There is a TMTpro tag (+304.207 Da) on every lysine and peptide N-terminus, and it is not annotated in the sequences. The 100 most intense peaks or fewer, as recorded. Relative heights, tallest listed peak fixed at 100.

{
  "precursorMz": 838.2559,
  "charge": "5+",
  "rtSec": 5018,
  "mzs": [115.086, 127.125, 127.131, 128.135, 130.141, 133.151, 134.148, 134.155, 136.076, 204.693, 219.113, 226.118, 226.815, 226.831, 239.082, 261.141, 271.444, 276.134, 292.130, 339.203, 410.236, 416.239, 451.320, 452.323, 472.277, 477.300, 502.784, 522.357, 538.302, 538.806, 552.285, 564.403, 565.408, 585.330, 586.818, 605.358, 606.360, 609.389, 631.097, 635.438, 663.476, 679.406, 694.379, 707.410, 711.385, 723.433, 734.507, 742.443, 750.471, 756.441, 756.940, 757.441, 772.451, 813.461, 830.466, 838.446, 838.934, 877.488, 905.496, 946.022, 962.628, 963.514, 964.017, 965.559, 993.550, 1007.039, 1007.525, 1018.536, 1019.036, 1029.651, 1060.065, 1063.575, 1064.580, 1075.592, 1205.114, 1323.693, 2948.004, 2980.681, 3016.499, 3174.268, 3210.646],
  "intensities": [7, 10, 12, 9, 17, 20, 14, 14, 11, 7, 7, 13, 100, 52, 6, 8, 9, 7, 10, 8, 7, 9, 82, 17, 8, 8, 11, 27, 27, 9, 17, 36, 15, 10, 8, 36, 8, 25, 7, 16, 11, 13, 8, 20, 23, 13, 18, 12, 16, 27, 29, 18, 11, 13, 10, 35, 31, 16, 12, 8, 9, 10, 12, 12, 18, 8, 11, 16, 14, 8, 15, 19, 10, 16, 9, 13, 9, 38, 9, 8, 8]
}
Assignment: NFIEGDKVNQGDSLYQIDPAPLQAELNSAK, 90%
Chemical formula: C167[13C]21H299N41[15N]6O59
Precursor mass error: +1.5 ppm
Intensity explained: 37%
Backbone bonds with an ion: 12 of 29
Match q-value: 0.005
Precursor neutral mass: 4186.243 Da
Ions assigned: reporter (127.125); reporter (127.131); reporter (128.135); reporter (130.141); reporter (133.151); reporter (134.148); reporter (134.155); imm. Y (136.076); int. PLQ (339.203); y1 (451.320); y1 iso1 (452.323); y2 (522.357); int. GDK (605.358); int. GDK iso1 (606.360); y3 (609.389); b3 (679.406); y4 (723.433); b8 2+ (756.441); b8 2+ iso1 (756.940); b8 2+ iso2 (757.441); b9 2+ (813.461); b10 2+ (877.488); b12 2+ (963.514); b12 2+ iso1 (964.017); y6 (965.559); b13 2+ (1007.039); b14 2+ (1063.575)
Probable second peptide in the scan: TSPSIDVAFQAVDQDALK, 3+, precursor 838.46. Ions: y2 (564.403); y3 (635.438); y4 (750.471); b6 (905.496); y6 (993.550); b8 (1075.592)

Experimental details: Proteins were digested with trypsin. Which instrument? Orbitrap Fusion Lumos.